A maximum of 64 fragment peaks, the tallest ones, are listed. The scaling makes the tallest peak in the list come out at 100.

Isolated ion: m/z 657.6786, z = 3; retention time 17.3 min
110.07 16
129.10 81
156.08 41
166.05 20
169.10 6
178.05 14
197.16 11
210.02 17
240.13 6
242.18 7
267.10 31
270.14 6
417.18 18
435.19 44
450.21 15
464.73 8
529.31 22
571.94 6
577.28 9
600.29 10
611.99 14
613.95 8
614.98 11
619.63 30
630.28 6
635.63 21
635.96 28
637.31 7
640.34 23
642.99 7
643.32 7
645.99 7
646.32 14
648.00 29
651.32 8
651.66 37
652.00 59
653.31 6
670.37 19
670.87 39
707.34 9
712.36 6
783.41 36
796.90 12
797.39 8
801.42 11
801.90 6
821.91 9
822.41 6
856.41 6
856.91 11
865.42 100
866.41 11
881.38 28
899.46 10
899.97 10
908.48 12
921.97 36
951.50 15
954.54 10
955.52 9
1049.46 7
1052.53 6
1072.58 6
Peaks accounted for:
110.07,imm(H)
156.08,y1
242.18,b2
450.21,y7^2
577.28,y15^3
614.98,y16^3
652.00,prec-NH3^3
670.37,b12-H2O^2
670.87,b12-NH3^2
707.34,y12^2
801.42,b14^2
821.91,y14^2
856.41,y15-H2O^2
856.91,y15-NH3^2
865.42,y15^2
899.97,b16-NH3^2
908.48,b16^2
921.97,y16^2
Ranked matches: {"KISTKSVGRDEREDITH": "strong, 90%"}
Molecular formula: C81H139N27O30 | Theoretical neutral mass: 1970.0181 Da | Precursor mass error: -2.1 ppm | Protein match: Protein-glutamine gamma-glutamyltransferase 2 (TGM2, P21980) | Location: 425-441 | Precursor neutral mass: 1970.014 Da | Order not fixed by the main ion series: T4-K5, S6-D10, E11-D14, I15-T16

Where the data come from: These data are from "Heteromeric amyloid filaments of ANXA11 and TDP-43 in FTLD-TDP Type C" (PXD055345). The biological material was derived from Homo sapiens. Sample conditions: material: prefrontal cortex, sarkosyl-insoluble filament extract; clinical group: FTLD-TDP type C; extract: sarkosyl-insoluble, chymotrypsin digest; fraction: 1. The peptides come from proteins digested with chymotrypsin. Mass spectrometer Q Exactive Plus, fragmentation HCD.